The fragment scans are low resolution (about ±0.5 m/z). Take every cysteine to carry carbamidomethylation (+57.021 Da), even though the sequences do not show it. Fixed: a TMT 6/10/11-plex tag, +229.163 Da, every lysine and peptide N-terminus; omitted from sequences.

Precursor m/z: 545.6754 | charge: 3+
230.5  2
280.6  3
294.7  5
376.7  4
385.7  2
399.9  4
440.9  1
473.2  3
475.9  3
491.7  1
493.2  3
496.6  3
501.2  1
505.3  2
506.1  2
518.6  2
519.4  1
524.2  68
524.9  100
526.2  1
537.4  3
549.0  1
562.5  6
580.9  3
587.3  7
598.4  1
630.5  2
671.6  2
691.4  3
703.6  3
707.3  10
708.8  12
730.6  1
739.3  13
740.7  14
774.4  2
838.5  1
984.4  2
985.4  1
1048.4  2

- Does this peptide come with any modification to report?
  The answer is yes: oxidation on M4.

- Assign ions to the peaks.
  y3 (562.5); y4 (691.4); y5 (838.5); y7 2+ (524.9); b1 (587.3); b5 2+ (537.4); b6 2+ (580.9); b7 2+ (630.5)

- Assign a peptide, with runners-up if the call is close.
  KPLM[+15.9949]ESVK
Probability correct: 99%
Other contenders: -

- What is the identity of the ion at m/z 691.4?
  Ion y4 is the peak at m/z 691.4: the last 4 residues (ESVK), charge 1+.

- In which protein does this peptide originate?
  ATP-dependent 6-phosphofructokinase subunit beta (PFK2, P16862), residues 529 to 536.

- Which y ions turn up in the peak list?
  y3, y4, y5 and y7.